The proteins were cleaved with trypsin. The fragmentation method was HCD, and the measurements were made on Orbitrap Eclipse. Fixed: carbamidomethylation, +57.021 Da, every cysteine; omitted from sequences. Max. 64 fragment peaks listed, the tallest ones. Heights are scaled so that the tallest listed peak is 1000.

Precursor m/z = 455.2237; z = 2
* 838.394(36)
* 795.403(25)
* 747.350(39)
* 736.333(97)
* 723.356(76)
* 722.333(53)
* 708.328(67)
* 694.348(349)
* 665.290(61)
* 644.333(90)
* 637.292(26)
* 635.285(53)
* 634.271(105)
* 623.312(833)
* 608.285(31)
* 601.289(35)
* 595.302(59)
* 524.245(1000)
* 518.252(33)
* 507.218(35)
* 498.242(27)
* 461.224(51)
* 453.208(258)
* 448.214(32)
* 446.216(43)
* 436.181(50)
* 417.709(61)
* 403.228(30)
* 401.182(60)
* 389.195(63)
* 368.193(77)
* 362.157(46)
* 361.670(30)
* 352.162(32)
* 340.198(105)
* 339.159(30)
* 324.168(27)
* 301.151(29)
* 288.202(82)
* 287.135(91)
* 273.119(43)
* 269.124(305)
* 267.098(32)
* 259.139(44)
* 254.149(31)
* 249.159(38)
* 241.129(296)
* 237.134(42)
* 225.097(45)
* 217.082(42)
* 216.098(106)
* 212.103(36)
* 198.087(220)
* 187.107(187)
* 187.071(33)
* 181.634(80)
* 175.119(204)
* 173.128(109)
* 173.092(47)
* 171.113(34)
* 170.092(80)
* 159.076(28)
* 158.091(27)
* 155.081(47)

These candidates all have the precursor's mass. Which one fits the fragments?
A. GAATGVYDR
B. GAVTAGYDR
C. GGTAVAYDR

Final answer: C, GGTAVAYDR. Matched b and y fragment ions: 3 for A, 2 for B and 8 for C.

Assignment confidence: very strong
Annotation: y1 +R = 175.119; y3 +YD = 453.208; y4 +A = 524.245; y5 +V = 623.312; y6 +A = 694.348; y7 +T = 795.403; b3 +GGT = 216.098; b4 +A = 287.135; y1-17 = 158.091; y2-17 = 273.119; y3-17 = 436.181; y4-17 = 507.218; y7-18^2 = 389.195; y8-18^2 = 417.709; b3-18 = 198.087; b4-18 = 269.124; b5-18 = 368.193; a4 = 259.139; p-18^2 = 446.216; internal TA-18 = 155.081; internal GT = 159.076; internal AV = 171.113; internal TA = 173.092